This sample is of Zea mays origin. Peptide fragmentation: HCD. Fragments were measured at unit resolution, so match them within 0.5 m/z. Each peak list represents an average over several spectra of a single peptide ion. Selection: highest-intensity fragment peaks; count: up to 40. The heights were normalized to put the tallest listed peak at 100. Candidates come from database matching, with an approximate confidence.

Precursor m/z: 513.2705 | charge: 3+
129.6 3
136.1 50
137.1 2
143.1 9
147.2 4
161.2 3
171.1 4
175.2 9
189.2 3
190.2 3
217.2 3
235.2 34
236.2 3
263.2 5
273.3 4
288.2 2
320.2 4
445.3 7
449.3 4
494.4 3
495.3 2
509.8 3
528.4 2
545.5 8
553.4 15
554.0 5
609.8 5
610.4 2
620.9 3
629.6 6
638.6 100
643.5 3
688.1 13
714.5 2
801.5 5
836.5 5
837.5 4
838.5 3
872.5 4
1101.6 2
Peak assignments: 175.2 (y1 +R), 545.5 (y4 +TIR), 273.3 (y4^2+), 445.3 (y8^2+), 509.8 (y9^2+ +E), 553.4 (y10^2+ +S), 638.6 (y12^2+ +GL), 688.1 (y13^2+ +V), 263.2 (b2 +YV), 320.2 (b3 +G), 528.4 (y4-NH3), 643.5 (y5-NH3), 714.5 (y6-NH3), 801.5 (y7-NH3), 872.5 (y8-NH3), 235.2 (a2), 136.1 (immonium Y)
Call: YVGLSEASADTIRR
How sure: confident
Alternatives: none
Molecular formula: C65H108N20O23
Theoretical neutral mass: 1536.7896 Da
Intensity explained: 77%